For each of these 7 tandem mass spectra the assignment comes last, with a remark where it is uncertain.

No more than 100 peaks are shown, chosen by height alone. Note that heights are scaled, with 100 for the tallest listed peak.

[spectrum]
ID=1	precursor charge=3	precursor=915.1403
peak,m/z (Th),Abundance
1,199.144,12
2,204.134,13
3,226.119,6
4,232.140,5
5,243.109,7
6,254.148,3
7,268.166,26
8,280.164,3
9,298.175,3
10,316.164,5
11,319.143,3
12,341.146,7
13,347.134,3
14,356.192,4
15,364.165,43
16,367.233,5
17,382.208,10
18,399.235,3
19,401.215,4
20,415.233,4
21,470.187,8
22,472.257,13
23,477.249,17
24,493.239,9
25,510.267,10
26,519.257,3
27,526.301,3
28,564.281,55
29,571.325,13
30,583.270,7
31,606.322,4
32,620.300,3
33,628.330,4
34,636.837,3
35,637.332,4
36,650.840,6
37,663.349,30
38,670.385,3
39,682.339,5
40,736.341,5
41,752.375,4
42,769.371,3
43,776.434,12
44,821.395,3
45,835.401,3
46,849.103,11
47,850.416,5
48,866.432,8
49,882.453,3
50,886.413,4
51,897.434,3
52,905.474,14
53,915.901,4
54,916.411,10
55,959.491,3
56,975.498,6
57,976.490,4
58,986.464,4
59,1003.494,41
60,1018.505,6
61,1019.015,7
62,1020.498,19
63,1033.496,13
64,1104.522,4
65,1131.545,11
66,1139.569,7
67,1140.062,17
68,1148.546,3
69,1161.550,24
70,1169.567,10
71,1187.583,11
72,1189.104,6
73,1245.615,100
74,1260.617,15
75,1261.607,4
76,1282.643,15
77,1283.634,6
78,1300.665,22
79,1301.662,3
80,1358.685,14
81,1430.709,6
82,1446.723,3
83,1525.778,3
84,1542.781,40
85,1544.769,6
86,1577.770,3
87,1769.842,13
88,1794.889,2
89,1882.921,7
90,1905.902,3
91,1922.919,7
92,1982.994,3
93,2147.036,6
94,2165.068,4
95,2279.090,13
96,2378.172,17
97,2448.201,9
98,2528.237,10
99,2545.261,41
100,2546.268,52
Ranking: no peptide assigned

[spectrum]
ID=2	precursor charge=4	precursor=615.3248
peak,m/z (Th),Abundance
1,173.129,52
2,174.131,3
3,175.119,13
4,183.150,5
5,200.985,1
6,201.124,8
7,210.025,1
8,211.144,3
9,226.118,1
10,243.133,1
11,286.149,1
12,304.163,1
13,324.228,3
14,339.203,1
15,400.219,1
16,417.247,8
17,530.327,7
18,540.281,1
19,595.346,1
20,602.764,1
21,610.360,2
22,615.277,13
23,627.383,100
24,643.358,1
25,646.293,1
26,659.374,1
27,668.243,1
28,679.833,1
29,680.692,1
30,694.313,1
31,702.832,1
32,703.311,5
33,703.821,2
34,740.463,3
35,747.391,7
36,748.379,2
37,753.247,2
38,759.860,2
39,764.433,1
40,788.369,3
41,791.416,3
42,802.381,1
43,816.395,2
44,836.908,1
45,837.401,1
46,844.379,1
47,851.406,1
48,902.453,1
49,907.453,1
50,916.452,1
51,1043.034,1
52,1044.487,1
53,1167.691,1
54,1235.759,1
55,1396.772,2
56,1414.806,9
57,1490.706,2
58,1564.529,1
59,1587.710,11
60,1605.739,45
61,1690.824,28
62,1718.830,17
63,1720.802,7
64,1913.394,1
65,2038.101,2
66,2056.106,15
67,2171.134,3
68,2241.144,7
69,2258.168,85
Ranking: unidentified

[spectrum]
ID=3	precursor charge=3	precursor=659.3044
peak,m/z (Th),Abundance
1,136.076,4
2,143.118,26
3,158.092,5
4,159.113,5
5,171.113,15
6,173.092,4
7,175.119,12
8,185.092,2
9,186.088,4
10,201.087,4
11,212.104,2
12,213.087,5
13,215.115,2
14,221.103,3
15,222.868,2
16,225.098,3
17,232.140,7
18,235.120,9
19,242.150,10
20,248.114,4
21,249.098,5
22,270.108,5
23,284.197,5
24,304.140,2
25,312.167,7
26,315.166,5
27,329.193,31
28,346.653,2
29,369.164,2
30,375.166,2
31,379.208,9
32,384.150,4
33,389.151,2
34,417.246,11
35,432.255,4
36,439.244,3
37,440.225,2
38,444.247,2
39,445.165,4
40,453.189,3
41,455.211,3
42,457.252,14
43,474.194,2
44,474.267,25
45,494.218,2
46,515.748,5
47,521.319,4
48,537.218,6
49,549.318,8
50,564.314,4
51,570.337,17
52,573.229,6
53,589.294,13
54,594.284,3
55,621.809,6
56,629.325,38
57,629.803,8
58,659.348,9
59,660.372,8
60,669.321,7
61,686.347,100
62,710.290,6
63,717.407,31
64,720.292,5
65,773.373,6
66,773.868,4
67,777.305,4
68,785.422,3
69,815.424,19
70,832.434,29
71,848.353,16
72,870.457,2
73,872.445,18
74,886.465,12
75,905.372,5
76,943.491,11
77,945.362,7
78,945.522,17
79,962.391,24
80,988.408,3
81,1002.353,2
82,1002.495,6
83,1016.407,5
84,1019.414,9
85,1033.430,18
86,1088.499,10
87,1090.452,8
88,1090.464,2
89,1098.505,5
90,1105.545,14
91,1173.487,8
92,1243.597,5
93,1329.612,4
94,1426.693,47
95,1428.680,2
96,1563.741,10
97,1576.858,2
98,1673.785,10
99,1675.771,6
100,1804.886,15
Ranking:
1. C(cam)FHQFQNAASVPDLE(cam)R	45%
2. C(cam)FHQFQNAASVPD(cam)LER	25%
Positional isomers that this scan does not fully resolve.
Identified fragments, taking the likeliest candidate: 175.119: y1, 474.267: y3, 589.294: y4, 686.347: y5, 785.422: y6, 872.445: y7, 943.491: y8, 445.165: b3, 573.229: b4, 720.292: b5, 848.353: b6, 962.391: b7, 1033.430: b8, 158.092: y1-NH3, 669.321: y5-NH3, 945.362: b7-NH3, 1016.407: b8-NH3, 1173.487: b10-H2O

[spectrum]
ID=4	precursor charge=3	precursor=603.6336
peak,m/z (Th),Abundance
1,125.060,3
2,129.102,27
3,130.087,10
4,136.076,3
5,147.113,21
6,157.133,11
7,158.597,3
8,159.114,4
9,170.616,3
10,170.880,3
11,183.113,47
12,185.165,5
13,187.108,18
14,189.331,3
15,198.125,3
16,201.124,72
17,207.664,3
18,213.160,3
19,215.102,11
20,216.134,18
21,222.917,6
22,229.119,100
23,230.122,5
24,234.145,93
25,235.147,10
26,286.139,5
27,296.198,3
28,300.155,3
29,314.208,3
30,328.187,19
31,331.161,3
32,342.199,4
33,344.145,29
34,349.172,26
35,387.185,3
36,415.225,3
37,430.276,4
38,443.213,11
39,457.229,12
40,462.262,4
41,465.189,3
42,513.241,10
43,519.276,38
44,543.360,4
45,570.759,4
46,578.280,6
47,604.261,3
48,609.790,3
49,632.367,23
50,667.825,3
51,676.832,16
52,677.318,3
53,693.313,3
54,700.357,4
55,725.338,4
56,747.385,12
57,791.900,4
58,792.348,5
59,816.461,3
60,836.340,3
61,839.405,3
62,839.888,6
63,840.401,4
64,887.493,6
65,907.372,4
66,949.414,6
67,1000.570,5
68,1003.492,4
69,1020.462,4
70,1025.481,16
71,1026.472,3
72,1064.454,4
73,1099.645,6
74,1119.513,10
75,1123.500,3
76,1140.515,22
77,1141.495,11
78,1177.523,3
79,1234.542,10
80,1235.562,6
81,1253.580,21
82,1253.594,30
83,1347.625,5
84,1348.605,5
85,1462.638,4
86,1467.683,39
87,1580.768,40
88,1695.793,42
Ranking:
1. LDLDVLDGAQDLGLDSK + a sodium ion in place of a proton (+21.982 Da) (site open)	90%
Identified fragments: 147.113: y1, 234.145: y2, 349.172: y3, 462.262: y4, 519.276: y5, 632.367: y6, 1025.481: y10, 513.241: y10^2, 1140.515: y11, 570.759: y11^2, 1253.594: y12, 676.832: y13^2, 1467.683: y14, 1580.768: y15, 1695.793: y16, 229.119: b2, 342.199: b3, 457.229: b4, 1177.523: b11, 1347.625: b13, 129.102: y1-H2O, 130.087: y1-NH3, 216.134: y2-H2O, 331.161: y3-H2O, 1123.500: y11-NH3, 1235.562: y12-H2O, 667.825: y13-H2O^2, 725.338: y14-H2O^2, 839.405: y16-H2O^2, 839.888: y16-NH3^2, 201.124: a2, 314.208: a3, 185.165: internal VL-CO, 187.108: internal DV-CO, 213.160: internal VL, 215.102: internal DV, 286.139: internal LDG, 328.187: internal LDV, 344.145: internal DLD, 443.213: internal DLDV, 230.122: b2+i, 235.147: y2+i

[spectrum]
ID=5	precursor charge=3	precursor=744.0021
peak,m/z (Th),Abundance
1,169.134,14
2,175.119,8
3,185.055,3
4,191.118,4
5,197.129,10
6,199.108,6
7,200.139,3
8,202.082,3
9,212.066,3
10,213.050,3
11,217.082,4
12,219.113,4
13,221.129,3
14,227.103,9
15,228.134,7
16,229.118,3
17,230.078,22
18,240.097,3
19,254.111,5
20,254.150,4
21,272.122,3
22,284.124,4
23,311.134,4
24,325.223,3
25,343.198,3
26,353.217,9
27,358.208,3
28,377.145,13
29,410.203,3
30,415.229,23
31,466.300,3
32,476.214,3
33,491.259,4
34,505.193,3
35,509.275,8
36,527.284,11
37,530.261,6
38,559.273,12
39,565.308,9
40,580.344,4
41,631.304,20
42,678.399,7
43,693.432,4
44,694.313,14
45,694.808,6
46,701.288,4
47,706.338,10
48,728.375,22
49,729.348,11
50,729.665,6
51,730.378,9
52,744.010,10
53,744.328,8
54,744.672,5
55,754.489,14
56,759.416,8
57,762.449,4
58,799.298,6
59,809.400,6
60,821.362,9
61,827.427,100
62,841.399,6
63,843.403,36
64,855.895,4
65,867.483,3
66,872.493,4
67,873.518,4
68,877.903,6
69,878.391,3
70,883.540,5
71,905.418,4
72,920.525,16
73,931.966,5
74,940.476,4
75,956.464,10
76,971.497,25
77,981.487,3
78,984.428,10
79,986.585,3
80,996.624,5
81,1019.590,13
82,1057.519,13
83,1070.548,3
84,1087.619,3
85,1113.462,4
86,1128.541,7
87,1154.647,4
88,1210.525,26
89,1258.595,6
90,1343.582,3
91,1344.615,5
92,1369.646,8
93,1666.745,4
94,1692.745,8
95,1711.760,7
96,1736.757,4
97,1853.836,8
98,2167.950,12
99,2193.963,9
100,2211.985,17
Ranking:
1. DNFVITDESTVKDYYNIR and a calcium ion in place of two protons (+37.947 Da), position not fixed by the fragments	90%
Identified fragments: 175.119: y1, 565.308: y4, 728.375: y5, 843.403: y6, 971.497: y7, 1070.548: y8, 821.362: y13^2, 877.903: y14^2, 1853.836: y15, 230.078: b2, 377.145: b3, 476.214: b4, 694.313: b12^2, 1736.757: y14-H2O, 212.066: b2-H2O, 213.050: b2-NH3, 202.082: a2, 744.010: precursor^3, 343.198: internal VKD

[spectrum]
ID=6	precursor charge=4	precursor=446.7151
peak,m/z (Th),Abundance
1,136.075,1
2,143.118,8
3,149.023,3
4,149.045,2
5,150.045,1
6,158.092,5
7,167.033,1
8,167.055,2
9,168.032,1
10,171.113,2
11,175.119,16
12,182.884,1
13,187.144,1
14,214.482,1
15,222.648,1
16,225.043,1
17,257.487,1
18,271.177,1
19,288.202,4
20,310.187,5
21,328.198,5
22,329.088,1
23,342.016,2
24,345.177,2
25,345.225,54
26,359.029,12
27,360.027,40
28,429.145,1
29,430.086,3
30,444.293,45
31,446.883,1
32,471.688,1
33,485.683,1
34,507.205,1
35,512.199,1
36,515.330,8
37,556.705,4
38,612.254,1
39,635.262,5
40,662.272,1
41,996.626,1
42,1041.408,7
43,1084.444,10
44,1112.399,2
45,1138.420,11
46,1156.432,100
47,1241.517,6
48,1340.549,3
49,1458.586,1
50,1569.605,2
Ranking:
1. SGETEDVTIADIAVGLR and a calcium ion in place of two protons (+37.947 Da), position not fixed by the fragments	40%
Identified fragments: 175.119: y1, 288.202: y2, 345.225: y3, 444.293: y4, 222.648: y4^2, 515.330: y5, 1041.408: b10, 1156.432: b11, 1340.549: b13, 158.092: y1-NH3, 271.177: y2-NH3, 328.198: y3-NH3, 1138.420: b11-H2O, 143.118: internal AV-CO, 171.113: internal AV

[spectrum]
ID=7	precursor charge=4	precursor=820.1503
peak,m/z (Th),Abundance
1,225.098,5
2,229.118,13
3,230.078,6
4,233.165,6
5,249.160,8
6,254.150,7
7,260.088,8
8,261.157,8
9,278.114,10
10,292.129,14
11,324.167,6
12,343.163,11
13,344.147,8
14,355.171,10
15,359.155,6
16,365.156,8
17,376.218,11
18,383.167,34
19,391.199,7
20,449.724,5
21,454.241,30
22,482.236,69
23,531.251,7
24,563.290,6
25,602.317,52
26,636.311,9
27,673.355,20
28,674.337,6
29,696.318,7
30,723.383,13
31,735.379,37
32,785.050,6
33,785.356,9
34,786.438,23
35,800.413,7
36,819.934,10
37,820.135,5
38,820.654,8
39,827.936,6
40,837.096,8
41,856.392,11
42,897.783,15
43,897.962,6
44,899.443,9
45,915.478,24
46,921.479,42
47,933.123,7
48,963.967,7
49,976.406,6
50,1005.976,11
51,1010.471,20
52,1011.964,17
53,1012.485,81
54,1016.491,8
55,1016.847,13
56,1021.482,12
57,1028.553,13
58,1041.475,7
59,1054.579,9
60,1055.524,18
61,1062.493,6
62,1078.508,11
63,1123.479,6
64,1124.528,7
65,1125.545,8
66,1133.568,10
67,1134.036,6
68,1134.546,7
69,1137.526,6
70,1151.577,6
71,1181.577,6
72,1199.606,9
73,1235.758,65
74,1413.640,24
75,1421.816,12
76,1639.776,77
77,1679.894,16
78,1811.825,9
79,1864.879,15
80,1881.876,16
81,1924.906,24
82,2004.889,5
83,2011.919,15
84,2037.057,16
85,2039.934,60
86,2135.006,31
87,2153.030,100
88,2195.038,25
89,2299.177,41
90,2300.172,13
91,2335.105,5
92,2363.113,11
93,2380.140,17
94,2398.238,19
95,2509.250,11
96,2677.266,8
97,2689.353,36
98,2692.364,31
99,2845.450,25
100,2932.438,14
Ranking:
1. ASSHVPGVYNILDLEEEKTEIELAPETQK plus a calcium ion in place of two protons (+37.947 Da), site not determined	90%
From protein: DUF6699 domain-containing protein (BJF96_g31, A0A2J8EHD7)
Identified fragments: 376.218: y3, 602.317: y5, 673.355: y6, 786.438: y7, 915.478: y8, 1028.553: y9, 1811.825: y15, 1924.906: y16, 2039.934: y17, 2153.030: y18, 2380.140: y20, 383.167: b4, 482.236: b5, 636.311: b7, 735.379: b8, 449.724: b9^2, 1012.485: b10, 563.290: b11^2, 1010.471: b18^2, 2363.113: b21, 1011.964: y17-NH3^2, 2135.006: y18-H2O, 1181.577: y20-H2O^2, 365.156: b4-H2O, 355.171: a4, 454.241: a5, 2335.105: a21, 225.098: internal SH, 229.118: internal LD, 254.150: internal VPG, 278.114: internal YN, 324.167: internal SHV, 359.155: internal ETQ, 391.199: internal YNI

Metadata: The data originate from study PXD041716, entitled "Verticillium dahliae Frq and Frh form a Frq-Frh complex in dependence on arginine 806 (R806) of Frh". Species sampled: Verticillium dahliae JR2. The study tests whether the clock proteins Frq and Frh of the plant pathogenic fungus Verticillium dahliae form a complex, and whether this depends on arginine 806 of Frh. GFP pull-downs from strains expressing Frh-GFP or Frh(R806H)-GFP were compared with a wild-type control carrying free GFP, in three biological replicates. The sample was digested using trypsin. Instrument for these spectra: Q Exactive HF. Note that fragments of known charge are reported as if singly charged.